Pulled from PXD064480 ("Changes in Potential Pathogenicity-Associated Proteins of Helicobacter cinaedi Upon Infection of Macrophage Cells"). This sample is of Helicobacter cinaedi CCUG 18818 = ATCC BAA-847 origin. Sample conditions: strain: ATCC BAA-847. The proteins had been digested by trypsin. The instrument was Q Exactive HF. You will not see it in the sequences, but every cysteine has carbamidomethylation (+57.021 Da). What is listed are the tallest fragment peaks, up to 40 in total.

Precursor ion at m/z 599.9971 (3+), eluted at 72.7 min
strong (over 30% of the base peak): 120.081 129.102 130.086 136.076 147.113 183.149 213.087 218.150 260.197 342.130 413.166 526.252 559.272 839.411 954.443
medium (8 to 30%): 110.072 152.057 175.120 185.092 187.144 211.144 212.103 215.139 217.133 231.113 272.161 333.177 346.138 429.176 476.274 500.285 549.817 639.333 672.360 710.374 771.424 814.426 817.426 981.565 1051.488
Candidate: (-17.03)-QFSTNKKPIVLPEDAK, 0.99
Formula: C82H132N20O25
Theoretical neutral mass: 1796.9672 Da
Assigned peaks: 147.113 = y1; 218.150 = y2; 333.177 = y3; 559.272 = y5; 672.360 = y6; 771.424 = y7; 981.565 = y9; 346.138 = b3; 817.426 = b7; 129.102 = y1-H2O; 130.086 = y1-NH3; 429.176 = b4-H2O; 231.113 = a2; 342.130 = internal PED; 413.166 = internal PEDA; 120.081 = F immonium